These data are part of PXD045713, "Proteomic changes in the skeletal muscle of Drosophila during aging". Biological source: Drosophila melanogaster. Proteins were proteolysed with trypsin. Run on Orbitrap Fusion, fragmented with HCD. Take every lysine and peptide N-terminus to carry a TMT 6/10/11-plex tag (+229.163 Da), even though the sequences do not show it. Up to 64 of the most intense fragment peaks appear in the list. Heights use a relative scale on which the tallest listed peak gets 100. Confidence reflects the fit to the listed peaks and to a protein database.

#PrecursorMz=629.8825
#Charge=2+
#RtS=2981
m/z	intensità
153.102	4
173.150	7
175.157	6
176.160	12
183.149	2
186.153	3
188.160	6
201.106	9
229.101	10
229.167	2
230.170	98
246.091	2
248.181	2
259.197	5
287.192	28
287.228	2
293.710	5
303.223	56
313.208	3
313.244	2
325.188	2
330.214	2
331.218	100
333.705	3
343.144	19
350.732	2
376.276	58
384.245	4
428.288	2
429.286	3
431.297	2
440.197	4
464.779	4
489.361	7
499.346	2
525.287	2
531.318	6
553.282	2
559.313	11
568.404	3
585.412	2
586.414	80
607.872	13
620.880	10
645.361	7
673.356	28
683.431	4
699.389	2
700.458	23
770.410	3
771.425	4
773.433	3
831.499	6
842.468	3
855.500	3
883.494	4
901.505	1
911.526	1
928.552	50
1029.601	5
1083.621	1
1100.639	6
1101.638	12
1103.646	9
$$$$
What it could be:
#1 TPMNPIK 99%
Mods: only the fixed ones
Chemical formula: C51[13C]8H101N11[15N]2O14S
Theoretical neutral mass: 1257.7521 Da
Share of listed intensity explained: 78%
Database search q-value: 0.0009
Precursor neutral mass: 1257.750 Da
Matched peaks: 331.218 -> b1+; 230.170 -> cleaved tag; 586.414 -> y3+; 376.276 -> y1+; 303.223 -> a1+; 928.552 -> y6+; 673.356 -> b4+; 700.458 -> y4+; 343.144 -> internal PMN; 559.313 -> b3+; 229.101 -> internal PM; 620.880 -> p-H2O++; 201.106 -> internal PM-CO; 489.361 -> y2+; 645.361 -> a4+; 531.318 -> a3+; 831.499 -> y5+; 883.494 -> b6+; 440.197 -> internal PMNP; 464.779 -> y6++; 683.431 -> y4-NH3+; 770.410 -> b5+; 568.404 -> y3-H2O+; 855.500 -> a6+; 553.282 -> internal PMNPI; 325.188 -> internal NPI; 350.732 -> y4++; 246.091 -> internal MN; 911.526 -> y6-NH3+